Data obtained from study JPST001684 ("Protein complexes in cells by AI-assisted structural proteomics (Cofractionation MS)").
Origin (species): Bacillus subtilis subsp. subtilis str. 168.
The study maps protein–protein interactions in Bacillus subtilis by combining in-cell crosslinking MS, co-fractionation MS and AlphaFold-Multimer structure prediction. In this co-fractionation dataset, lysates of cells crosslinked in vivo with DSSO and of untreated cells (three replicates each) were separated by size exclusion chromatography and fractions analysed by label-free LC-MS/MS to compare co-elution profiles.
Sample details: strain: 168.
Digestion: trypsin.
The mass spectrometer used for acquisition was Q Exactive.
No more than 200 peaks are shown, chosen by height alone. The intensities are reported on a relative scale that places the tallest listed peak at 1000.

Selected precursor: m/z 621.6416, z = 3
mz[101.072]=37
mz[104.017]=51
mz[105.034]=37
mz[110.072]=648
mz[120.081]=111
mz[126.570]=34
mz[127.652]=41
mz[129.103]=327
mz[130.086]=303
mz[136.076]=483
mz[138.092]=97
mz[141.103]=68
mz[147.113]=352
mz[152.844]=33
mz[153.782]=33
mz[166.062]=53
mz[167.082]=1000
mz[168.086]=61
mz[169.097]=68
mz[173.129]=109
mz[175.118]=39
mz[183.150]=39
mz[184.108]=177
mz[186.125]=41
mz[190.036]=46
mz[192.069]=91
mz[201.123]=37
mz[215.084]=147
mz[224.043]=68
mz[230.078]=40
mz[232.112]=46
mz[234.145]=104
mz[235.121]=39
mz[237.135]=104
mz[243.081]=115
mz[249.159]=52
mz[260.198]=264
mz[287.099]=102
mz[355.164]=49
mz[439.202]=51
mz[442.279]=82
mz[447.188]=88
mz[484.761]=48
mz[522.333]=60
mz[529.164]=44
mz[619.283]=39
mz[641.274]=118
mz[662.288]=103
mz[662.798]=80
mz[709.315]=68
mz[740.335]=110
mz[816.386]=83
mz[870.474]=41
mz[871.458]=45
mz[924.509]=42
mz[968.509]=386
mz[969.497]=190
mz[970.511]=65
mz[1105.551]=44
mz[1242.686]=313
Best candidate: QMDNGLVHPAYDYVLK
Certainty: 0.90
Modifications: none | Formula: C84H127N21O25S | Calculated mass: 1861.9033 Da | Intensity explained: 55% | Bonds covered: 6 of 15 | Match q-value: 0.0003 | Source protein: Glycine--tRNA ligase alpha subunit (glyQ, P54380) | Location: 223-238 | Protein's organism: Bacillus subtilis | Stretches of unproven order: Q1-V7, A10-D12, Y13-V14
Annotation: a1 = 101.072; Imm-H = 110.072; y1-H2O = 129.103; y1-NH3 = 130.086; Imm-Y = 136.076; internal PA-CO = 141.103; y1 = 147.113; internal PA = 169.097; internal DN = 230.078; a2 = 232.112; internal HP = 235.121; internal VH = 237.135; b2-NH3 = 243.081; y2 = 260.198; internal DNG = 287.099; b8-H2O++ = 439.202; internal PAYD = 447.188; y8++ = 484.761; y4 = 522.333; b5-NH3 = 529.164; b6-H2O = 641.274; b12-H2O++ = 662.288; b12-NH3++ = 662.798; b7-H2O = 740.335; y7 = 871.458; y8 = 968.509; y9 = 1105.551